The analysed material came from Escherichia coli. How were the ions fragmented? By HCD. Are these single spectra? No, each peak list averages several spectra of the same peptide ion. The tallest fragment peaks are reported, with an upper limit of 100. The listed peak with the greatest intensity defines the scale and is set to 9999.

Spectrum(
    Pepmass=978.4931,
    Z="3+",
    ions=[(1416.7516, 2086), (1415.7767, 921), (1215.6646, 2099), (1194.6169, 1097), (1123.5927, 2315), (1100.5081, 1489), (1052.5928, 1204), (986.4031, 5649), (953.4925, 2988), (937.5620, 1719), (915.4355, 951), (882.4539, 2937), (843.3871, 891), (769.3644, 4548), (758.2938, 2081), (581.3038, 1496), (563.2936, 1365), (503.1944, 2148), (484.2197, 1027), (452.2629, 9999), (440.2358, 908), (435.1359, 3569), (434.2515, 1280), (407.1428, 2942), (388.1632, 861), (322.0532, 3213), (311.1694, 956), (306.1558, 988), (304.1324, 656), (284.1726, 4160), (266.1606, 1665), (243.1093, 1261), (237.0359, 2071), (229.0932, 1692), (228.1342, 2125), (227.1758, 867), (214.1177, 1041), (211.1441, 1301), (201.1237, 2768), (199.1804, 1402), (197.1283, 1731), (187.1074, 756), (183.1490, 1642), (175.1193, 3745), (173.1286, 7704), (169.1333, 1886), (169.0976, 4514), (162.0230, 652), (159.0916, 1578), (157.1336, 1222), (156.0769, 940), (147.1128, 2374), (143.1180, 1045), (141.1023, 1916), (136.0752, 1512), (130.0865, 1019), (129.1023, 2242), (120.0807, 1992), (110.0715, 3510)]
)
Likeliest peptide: SLPAEWC[Carbamidomethyl]NIDILVNNAGLALGMEPAHK
Match confidence: 90%
Elemental formula: C129H205N35O39S2
Calculated monoisotopic mass: 2932.4575 Da
Stretches of unproven order: S1-L2, P3-N15, G17-L18, G21-M22, P24-A25
Fragment matches:
- 110.07: immonium H
- 129.10: y1-H2O
- 130.09: y1-NH3
- 147.11: y1
- 159.09: immonium W
- 173.13: a2
- 201.12: b2
- 243.11: int NAG
- 266.16: y2-H2O
- 284.17: y2
- 306.16: int PAH
- 388.16: int C[Carbamidomethyl]NI
- 434.25: y4-H2O
- 452.26: y4
- 484.22: int PAEW
- 503.19: int C[Carbamidomethyl]NID
- 563.29: y5-H2O
- 581.30: y5
- 758.29: int PAEWC[Carbamidomethyl]N
- 769.36: y7
- 882.45: y8
- 953.49: y9
- 1123.59: y11
- 1194.62: y12